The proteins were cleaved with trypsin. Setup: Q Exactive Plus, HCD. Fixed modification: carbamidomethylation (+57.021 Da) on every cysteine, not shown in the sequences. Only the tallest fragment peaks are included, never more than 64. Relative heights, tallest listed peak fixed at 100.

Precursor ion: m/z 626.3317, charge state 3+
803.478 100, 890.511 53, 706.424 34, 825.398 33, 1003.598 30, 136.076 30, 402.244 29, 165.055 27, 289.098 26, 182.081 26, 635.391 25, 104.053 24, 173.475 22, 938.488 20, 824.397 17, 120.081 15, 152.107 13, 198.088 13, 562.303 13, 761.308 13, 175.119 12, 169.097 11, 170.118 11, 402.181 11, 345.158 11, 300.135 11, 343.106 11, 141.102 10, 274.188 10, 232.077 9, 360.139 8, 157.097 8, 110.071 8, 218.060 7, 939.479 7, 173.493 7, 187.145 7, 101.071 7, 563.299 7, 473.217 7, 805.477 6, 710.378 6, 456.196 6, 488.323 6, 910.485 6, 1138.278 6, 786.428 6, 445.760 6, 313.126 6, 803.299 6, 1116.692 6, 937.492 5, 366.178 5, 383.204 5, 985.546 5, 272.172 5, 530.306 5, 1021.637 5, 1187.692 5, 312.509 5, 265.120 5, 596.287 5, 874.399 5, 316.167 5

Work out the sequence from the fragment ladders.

Precursor m/z 626.3317 at 3+ works out to 1875.973 Da neutral mass.

y series, C-terminal residue first, counted from water plus a proton (19.018):
y1 175.119: +156.101 = R
y2 274.188: +99.069 = V
y(n) 488.323: +214.135 = a gap (could be L/I + T, in either order)
y(n) 635.391: +147.068 = F
y(n) 706.424: +71.033 = A
y(n) 803.478: +97.054 = P
y(n) 890.511: +87.033 = S
y(n) 1003.598: +113.087 = L/I
y(n) 1116.692: +113.094 = L/I
Mass difference, last y ion to MH+: 760.29 = a gap that this step does not resolve

b series read N-terminus first; origin at a proton (1.007):
b2 218.060: +217.053 = a gap (could be C(+57.02) + G, in either order)
b3 289.098: +71.038 = A
b4 402.181: +113.083 = L/I
b(n) 761.308: +359.127 = a gap that this step does not resolve
b(n) 874.399: +113.091 = L/I

These steps get as far as [gap 217.053]AL[gap 359.127]LLSPAF[gap 214.135]VR, leaving the gaps open. I and L are not distinguished.

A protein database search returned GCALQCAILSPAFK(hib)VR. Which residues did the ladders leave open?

217.053: GC(cam), 217.052 by calculation
359.127: QC(cam)A, 359.126 by calculation
214.135: K(hib), 214.132 by calculation
Calculated mass 1875.970 Da; observed 1875.973 Da.

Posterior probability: 0.90
Annotated peaks: 101.071 -> imm(Q); 120.081 -> imm(F); 141.102 -> int PA-CO; 169.097 -> int PA; 175.119 -> y1+; 218.060 -> b2+; 232.077 -> int CA; 274.188 -> y2+; 289.098 -> b3+; 316.167 -> int PAF; 345.158 -> int CAL; 402.181 -> b4+; 402.244 -> y6++; 445.760 -> y7++; 473.217 -> int CALQ; 488.323 -> y3+; 530.306 -> y13+++; 635.391 -> y4+; 706.424 -> y5+; 761.308 -> b7+; 803.478 -> y6+; 874.399 -> b8+; 890.511 -> y7+; 910.485 -> y15++; 1003.598 -> y8+; 1116.692 -> y9+